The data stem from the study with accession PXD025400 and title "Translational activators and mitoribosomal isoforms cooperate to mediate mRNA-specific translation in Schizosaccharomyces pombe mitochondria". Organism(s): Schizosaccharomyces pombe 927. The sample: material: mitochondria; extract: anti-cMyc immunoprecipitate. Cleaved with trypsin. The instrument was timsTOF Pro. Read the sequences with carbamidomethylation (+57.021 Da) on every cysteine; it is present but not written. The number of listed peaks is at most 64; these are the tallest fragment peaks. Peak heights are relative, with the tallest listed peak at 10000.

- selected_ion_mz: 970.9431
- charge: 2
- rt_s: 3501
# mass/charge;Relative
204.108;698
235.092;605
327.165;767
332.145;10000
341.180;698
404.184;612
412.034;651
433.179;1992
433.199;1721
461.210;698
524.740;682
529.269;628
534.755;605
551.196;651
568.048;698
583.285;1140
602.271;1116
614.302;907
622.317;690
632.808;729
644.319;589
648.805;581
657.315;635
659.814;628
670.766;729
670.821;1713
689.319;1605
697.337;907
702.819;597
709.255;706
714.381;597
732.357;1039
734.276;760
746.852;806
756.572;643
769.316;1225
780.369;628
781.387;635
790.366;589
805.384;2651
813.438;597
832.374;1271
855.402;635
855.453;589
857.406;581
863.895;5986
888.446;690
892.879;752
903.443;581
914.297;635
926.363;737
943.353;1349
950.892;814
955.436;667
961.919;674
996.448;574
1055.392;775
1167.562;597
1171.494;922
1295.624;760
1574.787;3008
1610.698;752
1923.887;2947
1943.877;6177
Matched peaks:
235.09	y2 +SE
332.15	y3 +P
433.20	y4 +T
863.90	y16++
805.38	b15++
961.92	p-H2O++
Sequences that fit:
1) DVPLSTENHDTAVETPSE (tentative, 60%)